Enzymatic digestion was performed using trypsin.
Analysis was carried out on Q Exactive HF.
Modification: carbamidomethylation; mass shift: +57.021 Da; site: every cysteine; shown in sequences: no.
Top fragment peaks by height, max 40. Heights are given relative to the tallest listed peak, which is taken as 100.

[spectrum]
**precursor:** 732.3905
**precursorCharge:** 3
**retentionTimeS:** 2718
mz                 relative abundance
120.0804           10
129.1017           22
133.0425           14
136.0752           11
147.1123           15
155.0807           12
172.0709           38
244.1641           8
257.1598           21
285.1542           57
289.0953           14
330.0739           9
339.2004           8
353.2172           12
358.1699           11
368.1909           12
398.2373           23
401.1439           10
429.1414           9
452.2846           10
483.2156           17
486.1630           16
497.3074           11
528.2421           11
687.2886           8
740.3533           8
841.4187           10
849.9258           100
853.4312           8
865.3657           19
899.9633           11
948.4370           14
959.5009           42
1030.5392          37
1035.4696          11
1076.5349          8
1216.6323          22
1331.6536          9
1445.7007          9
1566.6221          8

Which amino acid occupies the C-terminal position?
K, that is, lysine.

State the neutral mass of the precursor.
That works out to 2194.150 Da: (m/z − 1.00728) × 3.

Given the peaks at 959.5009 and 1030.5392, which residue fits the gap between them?
The step is 71.0383; alanine (A) has residue mass 71.0371 and matches it.

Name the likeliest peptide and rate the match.
GNILVPGVNDSVAPVTEEEKK (99%)

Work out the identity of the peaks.
147.1123 [y1], 959.5009 [y8], 1030.5392 [y9], 1216.6323 [y11], 1331.6536 [y12], 1445.7007 [y13], 849.9258 [y16 2+], 172.0709 [b2], 285.1542 [b3], 398.2373 [b4], 497.3074 [b5], 129.1017 [y1-H2O], 841.4187 [y16-NH3 2+], 257.1598 [a3], 155.0807 [internal PG], 353.2172 [internal VPGV], 368.1909 [internal PGVN], 483.2156 [internal PGVND]

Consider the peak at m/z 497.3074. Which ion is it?
mz=497.3074; ion=b5; description=the first 5 residues (GNILV), charge 1+

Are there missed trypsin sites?
1 altogether: after K20.

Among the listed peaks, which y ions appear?
y1, y8, y9, y11, y12, y13 and y16.

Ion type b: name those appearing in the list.
b2, b3, b4 and b5.